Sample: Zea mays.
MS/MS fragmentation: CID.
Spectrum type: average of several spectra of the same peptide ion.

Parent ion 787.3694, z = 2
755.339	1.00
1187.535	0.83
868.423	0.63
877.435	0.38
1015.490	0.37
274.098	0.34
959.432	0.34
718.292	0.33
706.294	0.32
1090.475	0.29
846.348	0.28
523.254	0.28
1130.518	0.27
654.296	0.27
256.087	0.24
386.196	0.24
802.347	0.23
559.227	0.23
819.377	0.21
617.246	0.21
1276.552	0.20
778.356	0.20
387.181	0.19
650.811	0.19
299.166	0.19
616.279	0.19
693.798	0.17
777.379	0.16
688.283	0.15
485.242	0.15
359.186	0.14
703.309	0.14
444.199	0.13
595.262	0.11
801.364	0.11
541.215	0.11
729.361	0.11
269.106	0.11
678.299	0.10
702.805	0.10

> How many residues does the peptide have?
15 residues long.

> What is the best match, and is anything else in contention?
GSEIGDFLTMHPGVN
Confidence: confident
Close rivals: -

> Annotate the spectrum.
  386.196 y4
  523.254 y5
  654.296 y6
  755.339 y7
  868.423 y8
  1015.490 y9
  1130.518 y10
  1187.535 y11
  650.811 y12 2+
  274.098 b3
  387.181 b4
  444.199 b5
  559.227 b6
  706.294 b7
  819.377 b8
  256.087 b3-H2O
  541.215 b6-H2O
  688.283 b7-H2O
  801.364 b8-H2O
  359.186 a4
  678.299 a7
  778.356 parent-H2O 2+
  269.106 int. MH

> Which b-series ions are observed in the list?
b3, b4, b5, b6, b7 and b8.

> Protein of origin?
NADP-dependent glyceraldehyde-3-phosphate dehydrogenase (GPN1, Q43272), residues 227 to 241.